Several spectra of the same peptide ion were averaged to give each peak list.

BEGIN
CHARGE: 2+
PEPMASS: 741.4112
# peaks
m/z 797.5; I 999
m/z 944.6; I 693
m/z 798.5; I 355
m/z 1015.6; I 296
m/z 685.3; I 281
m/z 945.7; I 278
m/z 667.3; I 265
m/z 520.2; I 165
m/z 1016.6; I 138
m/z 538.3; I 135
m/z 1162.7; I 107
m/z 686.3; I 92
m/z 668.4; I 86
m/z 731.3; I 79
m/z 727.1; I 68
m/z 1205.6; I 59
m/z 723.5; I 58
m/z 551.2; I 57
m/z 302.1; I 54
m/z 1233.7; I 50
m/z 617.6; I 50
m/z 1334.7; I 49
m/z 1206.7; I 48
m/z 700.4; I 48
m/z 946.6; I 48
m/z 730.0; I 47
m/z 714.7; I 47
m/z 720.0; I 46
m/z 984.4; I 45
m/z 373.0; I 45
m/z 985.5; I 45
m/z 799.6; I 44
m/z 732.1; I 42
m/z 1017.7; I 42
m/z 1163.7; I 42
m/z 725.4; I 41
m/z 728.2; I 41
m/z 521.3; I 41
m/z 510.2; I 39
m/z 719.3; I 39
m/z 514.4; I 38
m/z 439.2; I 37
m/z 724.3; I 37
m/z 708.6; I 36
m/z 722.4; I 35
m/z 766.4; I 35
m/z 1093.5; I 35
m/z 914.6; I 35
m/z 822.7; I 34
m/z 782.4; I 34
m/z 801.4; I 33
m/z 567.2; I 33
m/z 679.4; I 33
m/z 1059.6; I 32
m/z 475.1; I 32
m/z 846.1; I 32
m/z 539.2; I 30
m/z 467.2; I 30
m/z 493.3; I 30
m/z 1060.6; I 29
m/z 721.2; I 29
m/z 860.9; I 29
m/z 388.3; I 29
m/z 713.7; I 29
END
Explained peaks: {"y4": 514.4, "y6": 700.4, "y7": 797.5, "y8": 944.6, "y9": 1015.6, "y10": 1162.7, "y11": 1233.7, "y12": 1334.7, "b4": 467.2, "b5": 538.3, "b6": 685.3, "b7": 782.4, "b3-H2O": 302.1, "b5-H2O": 520.2, "b6-H2O": 667.3, "a4": 439.2, "a5": 510.2, "b5-H2O M+1": 521.3, "b5 M+1": 539.2, "b6-H2O M+1": 668.4, "b6 M+1": 686.3, "y7 M+1": 798.5, "y8 M+1": 945.7, "y9 M+1": 1016.6, "y10 M+1": 1163.7}
Call: FTAFAFPGELLLR, very high, 99%
Modifications: none
Molecular formula: C73H108N16O17
Calculated mass: 1480.8078 Da
Intensity explained: 73%
Source protein: Neutral amino acid transporter B(0) (Slc1a5, D3ZJ25)

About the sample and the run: Sample: Rattus norvegicus. Fragmentation by CID. Fragment m/z values are accurate only to about 0.5.